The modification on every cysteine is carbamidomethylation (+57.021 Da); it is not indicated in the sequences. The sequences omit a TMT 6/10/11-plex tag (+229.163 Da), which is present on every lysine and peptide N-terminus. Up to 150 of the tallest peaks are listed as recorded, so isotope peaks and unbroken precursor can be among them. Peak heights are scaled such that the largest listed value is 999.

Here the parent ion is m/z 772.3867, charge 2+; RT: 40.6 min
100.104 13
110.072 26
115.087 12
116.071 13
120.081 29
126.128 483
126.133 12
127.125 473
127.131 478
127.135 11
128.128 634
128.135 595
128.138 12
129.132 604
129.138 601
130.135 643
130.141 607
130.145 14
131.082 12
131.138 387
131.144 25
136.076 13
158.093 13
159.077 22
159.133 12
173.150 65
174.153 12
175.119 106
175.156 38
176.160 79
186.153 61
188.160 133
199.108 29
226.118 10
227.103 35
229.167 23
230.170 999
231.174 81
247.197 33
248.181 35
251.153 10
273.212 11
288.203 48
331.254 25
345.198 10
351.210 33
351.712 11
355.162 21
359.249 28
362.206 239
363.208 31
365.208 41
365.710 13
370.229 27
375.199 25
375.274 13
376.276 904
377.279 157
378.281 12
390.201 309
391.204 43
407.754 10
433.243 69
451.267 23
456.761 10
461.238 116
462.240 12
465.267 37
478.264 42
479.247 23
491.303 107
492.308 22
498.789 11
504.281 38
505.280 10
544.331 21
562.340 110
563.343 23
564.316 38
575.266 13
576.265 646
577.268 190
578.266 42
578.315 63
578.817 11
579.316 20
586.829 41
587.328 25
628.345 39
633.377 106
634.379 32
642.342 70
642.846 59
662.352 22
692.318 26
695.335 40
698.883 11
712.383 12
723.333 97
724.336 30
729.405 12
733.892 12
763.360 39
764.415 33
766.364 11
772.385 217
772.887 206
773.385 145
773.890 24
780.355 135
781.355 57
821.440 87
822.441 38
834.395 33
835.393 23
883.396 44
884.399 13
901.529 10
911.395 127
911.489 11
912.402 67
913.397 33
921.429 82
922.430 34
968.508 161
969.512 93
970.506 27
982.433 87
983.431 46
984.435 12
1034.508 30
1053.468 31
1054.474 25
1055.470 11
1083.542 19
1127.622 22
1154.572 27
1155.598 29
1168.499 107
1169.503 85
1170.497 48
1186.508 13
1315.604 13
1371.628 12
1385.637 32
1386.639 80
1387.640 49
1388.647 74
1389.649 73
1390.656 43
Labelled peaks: 376.28 (y1 +K), 491.30 (y2 +D), 562.34 (y3 +A), 633.38 (y4 +A), 764.42 (y5 +M), 821.44 (y6 +G), 968.51 (y7 +F), 1083.54 (y8 +D), 1154.57 (y9 +A), 390.20 (b1 +C), 461.24 (b2 +A), 576.27 (b3 +D), 723.33 (b4 +F), 780.36 (b5 +G), 911.40 (b6 +M), 982.43 (b7 +A), 1053.47 (b8 +A), 1168.50 (b9 +D), 359.25 (y1-NH3), 544.33 (y3-H2O), 362.21 (a1), 433.24 (a2), 695.34 (a4), 883.40 (a6), 772.39 (precursor++), 120.08 (imm(F)), 230.17 (tag ion), 126.13 (reporter ion), 126.13 (reporter ion), 127.13 (reporter ion), 127.13 (reporter ion), 127.14 (reporter ion), 128.13 (reporter ion), 128.14 (reporter ion), 128.14 (reporter ion), 129.13 (reporter ion), 129.14 (reporter ion), 130.14 (reporter ion), 130.14 (reporter ion), 130.15 (reporter ion), 131.14 (reporter ion), 131.14 (reporter ion), 231.17 (tag ion 13C), 363.21 (a1 13C), 377.28 (y1 13C), 378.28 (y1 13C2), 391.20 (b1 13C), 462.24 (b2 13C), 492.31 (y2 13C), 563.34 (y3 13C), 577.27 (b3 13C), 634.38 (y4 13C), 724.34 (b4 13C), 772.89 (precursor++ 13C), 773.39 (precursor++ 13C2), 773.89 (precursor++ 13C3), 781.36 (b5 13C), 822.44 (y6 13C), 884.40 (a6 13C), 912.40 (b6 13C), 969.51 (y7 13C), 970.51 (y7 13C2), 983.43 (b7 13C), 984.44 (b7 13C2), 1054.47 (b8 13C), 1055.47 (b8 13C2), 1169.50 (b9 13C), 1170.50 (b9 13C2)
Candidates, best first:
1. CADFGMAADK: 99%
Molecular formula: C60[13C]8H108N14[15N]2O20S2; Calculated mass: 1542.7576 Da; Organism: Mus musculus; Neutral mass: 1542.759 Da
Probable co-eluting peptide: DRVEISPEQLSAASTEAER, 3+, precursor 773.07. Ions: 175.12 (y1), 375.20 (y3), 692.32 (y6), 729.41 (b4), 763.36 (y7), 834.40 (y8), 921.43 (y9), 1034.51 (y10)

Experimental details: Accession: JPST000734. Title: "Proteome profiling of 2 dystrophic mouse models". Sample: Mus musculus. Experimental condition: strain: C57BL/6 background; material: tibialis anterior muscle; health: mixed: healthy and Duchenne muscular dystrophy models; time: 16 weeks of age; multiplexed genotypes: wild type, mdx, mdx52 (3 mice each); fraction: IEF fraction 28. Enzyme: trypsin. Fragmentation by HCD; spectra measured on Q Exactive.